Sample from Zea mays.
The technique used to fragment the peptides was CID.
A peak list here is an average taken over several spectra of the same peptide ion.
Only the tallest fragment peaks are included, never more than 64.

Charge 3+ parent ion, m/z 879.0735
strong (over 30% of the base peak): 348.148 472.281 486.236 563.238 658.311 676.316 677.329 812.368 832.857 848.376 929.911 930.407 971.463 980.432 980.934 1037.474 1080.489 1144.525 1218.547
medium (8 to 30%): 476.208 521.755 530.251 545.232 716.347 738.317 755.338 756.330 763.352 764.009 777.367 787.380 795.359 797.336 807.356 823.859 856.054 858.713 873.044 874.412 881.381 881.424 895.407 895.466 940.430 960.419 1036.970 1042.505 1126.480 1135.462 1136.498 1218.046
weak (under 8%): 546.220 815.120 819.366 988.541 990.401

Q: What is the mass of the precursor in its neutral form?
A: 2634.199 Da, obtained as 3 × (m/z − 1.00728).

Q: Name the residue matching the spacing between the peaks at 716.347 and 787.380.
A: The residue matching the gap of 71.033 is alanine (A), residue mass 71.037.

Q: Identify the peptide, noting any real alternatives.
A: AEFQSITYWNHDTAPSAEDSLPR
Confidence: 99%
Also possible: n/a

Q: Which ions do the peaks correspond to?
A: [(348.148, "b3"), (472.281, "y4"), (476.208, "b4"), (486.236, "y9(2+)"), (521.755, "y10(2+)"), (545.232, "b5-H2O"), (563.238, "b5"), (658.311, "b6-H2O"), (676.316, "b6"), (677.329, "b6 iso1"), (716.347, "y6"), (755.338, "y14(2+)"), (763.352, "y20(3+)"), (777.367, "b7"), (787.380, "y7"), (797.336, "b13(2+)"), (812.368, "y21(3+)"), (823.859, "b14-H2O(2+)"), (832.857, "b14(2+)"), (848.376, "y15(2+)"), (873.044, "prec-H2O(3+)"), (874.412, "y8"), (881.381, "b15(2+)"), (929.911, "y16(2+)"), (930.407, "y16(2+) iso1"), (940.430, "b8"), (960.419, "b17(2+)"), (971.463, "y9"), (980.432, "y17(2+)"), (980.934, "y17(2+) iso1"), (1036.970, "y18(2+)"), (1037.474, "y18(2+) iso1"), (1042.505, "y10"), (1080.489, "y19(2+)"), (1144.525, "y20(2+)"), (1218.046, "y21(2+)"), (1218.547, "y21(2+) iso1")]